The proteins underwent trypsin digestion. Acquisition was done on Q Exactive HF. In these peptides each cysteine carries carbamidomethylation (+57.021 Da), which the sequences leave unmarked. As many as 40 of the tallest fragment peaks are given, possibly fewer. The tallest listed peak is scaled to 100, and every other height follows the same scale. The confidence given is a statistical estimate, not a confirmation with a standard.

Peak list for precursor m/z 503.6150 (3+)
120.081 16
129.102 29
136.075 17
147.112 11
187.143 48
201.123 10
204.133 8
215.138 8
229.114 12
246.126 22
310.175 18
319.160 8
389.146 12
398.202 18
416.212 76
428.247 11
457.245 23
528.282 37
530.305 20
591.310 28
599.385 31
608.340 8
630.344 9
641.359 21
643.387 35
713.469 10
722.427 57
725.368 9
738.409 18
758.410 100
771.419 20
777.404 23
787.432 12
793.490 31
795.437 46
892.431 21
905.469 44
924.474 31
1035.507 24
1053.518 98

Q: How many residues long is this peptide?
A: A total of 13 residues.

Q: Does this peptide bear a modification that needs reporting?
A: Modifications to report: none.

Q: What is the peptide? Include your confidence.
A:
  TILKEEGPLAFYK, almost certain

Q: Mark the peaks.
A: 1053.518 [y9], 187.143 [a2], 795.437 [y7], 528.282 [y4], 924.474 [y8], 129.102 [y1-H2O], 591.310 [y10++], 1035.507 [y9-H2O], 457.245 [y3], 641.359 [y5], 771.419 [b7], 310.175 [y2], 738.409 [y6], 136.075 [Y immonium], 120.081 [F immonium], 147.112 [y1], 215.138 [b2]

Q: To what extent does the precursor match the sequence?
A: We calculate m/z 503.6168, so the error is -3.6 ppm.

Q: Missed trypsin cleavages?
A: 1, on the C-terminal side of K4.

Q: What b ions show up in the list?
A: b2 and b7.

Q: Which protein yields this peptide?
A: Mitochondrial carrier protein (PPAR00522_LOCUS17416, A0A7S0YN92, Polytomella parva), residues 180 to 192.